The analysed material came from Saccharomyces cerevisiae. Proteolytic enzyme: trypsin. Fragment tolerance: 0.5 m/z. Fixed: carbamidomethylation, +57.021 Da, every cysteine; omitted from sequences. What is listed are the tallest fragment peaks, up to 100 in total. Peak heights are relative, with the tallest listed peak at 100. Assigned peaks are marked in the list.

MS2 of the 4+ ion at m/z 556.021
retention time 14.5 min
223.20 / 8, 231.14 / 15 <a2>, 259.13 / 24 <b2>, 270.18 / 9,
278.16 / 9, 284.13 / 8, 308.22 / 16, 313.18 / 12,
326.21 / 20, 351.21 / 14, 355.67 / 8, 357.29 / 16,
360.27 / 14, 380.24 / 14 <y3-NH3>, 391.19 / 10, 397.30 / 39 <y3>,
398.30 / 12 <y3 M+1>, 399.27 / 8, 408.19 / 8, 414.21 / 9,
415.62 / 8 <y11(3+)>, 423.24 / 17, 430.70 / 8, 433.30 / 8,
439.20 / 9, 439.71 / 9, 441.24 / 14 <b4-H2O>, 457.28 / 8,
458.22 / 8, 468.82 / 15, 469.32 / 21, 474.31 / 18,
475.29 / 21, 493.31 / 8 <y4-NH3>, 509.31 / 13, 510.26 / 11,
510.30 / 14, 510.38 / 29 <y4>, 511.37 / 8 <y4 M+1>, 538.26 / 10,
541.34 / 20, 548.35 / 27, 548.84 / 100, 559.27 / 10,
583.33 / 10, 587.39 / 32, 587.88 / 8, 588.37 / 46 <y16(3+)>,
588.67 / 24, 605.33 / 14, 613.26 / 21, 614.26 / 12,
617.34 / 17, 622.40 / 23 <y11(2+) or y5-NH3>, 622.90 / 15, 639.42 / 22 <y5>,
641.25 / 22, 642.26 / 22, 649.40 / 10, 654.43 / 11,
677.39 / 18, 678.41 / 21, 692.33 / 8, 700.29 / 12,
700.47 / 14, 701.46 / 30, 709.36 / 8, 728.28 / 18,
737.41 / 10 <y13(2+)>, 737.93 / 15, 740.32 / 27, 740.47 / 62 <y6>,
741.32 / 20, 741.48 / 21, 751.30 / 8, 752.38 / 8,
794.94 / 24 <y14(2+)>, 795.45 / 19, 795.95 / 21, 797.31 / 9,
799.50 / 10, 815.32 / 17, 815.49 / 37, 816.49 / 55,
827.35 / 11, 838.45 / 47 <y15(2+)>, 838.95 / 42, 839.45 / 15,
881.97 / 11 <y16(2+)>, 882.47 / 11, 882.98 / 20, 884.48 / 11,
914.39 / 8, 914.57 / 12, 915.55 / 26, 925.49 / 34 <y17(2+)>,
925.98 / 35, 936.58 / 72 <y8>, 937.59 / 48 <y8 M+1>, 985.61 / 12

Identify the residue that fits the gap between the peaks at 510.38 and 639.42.
Observed difference: 129.04. Matching residue: glutamate (E). Residue mass: 129.04.

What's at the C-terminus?
Lysine, i.e. K.

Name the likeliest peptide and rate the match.
EEISSSDDDAHVPVTEIHLK, confident, 99%

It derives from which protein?
CTP-dependent diacylglycerol kinase 1 (DGK1, Q12382), residues 41 to 60.

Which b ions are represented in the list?
b2.